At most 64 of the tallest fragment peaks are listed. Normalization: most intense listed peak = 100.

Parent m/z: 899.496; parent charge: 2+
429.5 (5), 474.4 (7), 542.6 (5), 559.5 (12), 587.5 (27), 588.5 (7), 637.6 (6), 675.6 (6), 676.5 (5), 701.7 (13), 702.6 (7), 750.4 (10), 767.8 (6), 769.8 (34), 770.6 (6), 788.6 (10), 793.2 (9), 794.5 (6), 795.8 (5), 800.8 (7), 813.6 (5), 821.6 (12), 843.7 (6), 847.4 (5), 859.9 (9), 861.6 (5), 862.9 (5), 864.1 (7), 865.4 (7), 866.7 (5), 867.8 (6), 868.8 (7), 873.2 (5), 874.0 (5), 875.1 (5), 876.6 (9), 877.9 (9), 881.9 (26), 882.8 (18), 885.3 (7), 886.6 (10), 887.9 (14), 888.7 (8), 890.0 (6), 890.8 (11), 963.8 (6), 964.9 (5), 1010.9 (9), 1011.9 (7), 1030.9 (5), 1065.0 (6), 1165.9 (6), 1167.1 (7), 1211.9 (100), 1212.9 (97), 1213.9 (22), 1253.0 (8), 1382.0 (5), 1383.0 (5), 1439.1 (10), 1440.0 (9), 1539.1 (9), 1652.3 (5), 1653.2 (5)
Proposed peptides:
1. IFVGGLPYYLTEGQIK	secure, 99%
Modified residues: none
Elemental formula: C87H132N18O23
Calculated monoisotopic mass: 1796.9713 Da
Intensity explained: 37%
Backbone bonds with an ion: 9 of 15
Peaks accounted for:
  1211.9 y10
  769.8 y14^2
  587.5 b6
  559.5 a6
  890.8 p-H2O^2
  1439.1 y13
  788.6 y7
  1440.0 y13 iso1
  1010.9 b9
  1539.1 b14
  588.5 b6 iso1
  474.4 b5
  675.6 y6
  1383.0 a13
  1382.0 y12
  1652.3 b15
  1653.2 b15 iso1

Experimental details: Organism of origin: Selaginella moellendorffii. The sample: run type: fraction series; material: green tissue; extract: native protein extract, size exclusion chromatography; fraction: SEC fraction 05. Protease used: trypsin. The instrument in this experiment was Orbitrap Fusion Lumos. Fragments were measured at unit resolution, so match them within 0.5 m/z.